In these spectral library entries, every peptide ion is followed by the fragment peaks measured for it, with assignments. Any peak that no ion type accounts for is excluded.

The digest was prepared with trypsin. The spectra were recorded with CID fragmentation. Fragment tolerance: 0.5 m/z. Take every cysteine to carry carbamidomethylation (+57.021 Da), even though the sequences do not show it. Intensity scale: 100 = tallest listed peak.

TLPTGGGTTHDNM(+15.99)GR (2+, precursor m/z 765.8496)
m/z 493.3 (I 67) y4+
m/z 494.3 (I 13) y4+ M+1
m/z 531.5 (I 14) y10++
m/z 559.9 (I 100) y11++
m/z 601.4 (I 47) y12-H2O++
m/z 608.4 (I 49) y5+
m/z 610.5 (I 64) y12++
m/z 745.3 (I 17) y6+
m/z 846.5 (I 34) y7+
m/z 847.4 (I 15) y7+ M+1
m/z 923.5 (I 11) b10+
m/z 1004.4 (I 18) y9+
m/z 1038.5 (I 22) b11+
m/z 1061.5 (I 23) y10+
m/z 1062.6 (I 10) y10+ M+1
m/z 1118.5 (I 28) y11+
m/z 1119.5 (I 15) y11+ M+1
m/z 1316.6 (I 33) y13+
m/z 1317.7 (I 25) y13+ M+1
Confidence: 99%

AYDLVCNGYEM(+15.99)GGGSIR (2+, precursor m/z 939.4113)
m/z 350.2 (I 12) b3+
m/z 432.4 (I 6) y4+
m/z 435.3 (I 5) a4+
m/z 463.3 (I 10) b4+
m/z 546.3 (I 21) y6+
m/z 562.2 (I 17) b5+
m/z 658.8 (I 8) y12++
m/z 693.3 (I 23) y7+
m/z 722.5 (I 5) b6+
m/z 765.0 (I 12) y14++
m/z 804.4 (I 6) y8-H2O+
m/z 985.6 (I 16) y9+
m/z 986.5 (I 6) y9+ M+1
m/z 1039.4 (I 6) b9-NH3+
m/z 1042.5 (I 44) y10+
m/z 1043.4 (I 18) y10+ M+1
m/z 1056.5 (I 6) b9+
m/z 1139.5 (I 6) y11-NH3+
m/z 1156.5 (I 41) y11+
m/z 1157.5 (I 13) y11+ M+1
m/z 1168.5 (I 5) b10-NH3+
m/z 1298.5 (I 6) y12-H2O+
m/z 1299.6 (I 20) y12-NH3+
m/z 1300.6 (I 8) y12-NH3+ M+1
m/z 1316.6 (I 100) y12+
m/z 1317.6 (I 44) y12+ M+1
m/z 1332.6 (I 8) b11+
m/z 1415.7 (I 17) y13+
m/z 1416.6 (I 12) y13+ M+1
m/z 1686.8 (I 5) b16-NH3+
Confidence: 99%

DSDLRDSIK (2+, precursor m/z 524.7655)
m/z 260.3 (I 3) y2+
m/z 300.2 (I 3) b3-H2O+
m/z 329.3 (I 3) y3-H2O+
m/z 347.3 (I 22) y3+
m/z 366.4 (I 100) y6++
m/z 431.3 (I 5) b4+
m/z 587.3 (I 13) b5+
m/z 588.3 (I 2) b5+ M+1
m/z 601.4 (I 3) y5-NH3+
m/z 618.4 (I 6) y5+
m/z 674.4 (I 3) a6+
m/z 702.3 (I 35) b6+
m/z 703.3 (I 10) b6+ M+1
m/z 714.4 (I 3) y6-NH3+
m/z 731.5 (I 7) y6+
m/z 732.5 (I 2) y6+ M+1
m/z 761.4 (I 3) a7+
m/z 771.4 (I 4) b7-H2O+
m/z 789.4 (I 15) b7+
m/z 790.4 (I 4) b7+ M+1
m/z 846.6 (I 4) y7+
m/z 847.6 (I 3) y7+ M+1
m/z 874.4 (I 9) a8+
m/z 884.4 (I 8) b8-H2O+
m/z 902.4 (I 41) b8+
m/z 903.4 (I 16) b8+ M+1
Confidence: 99%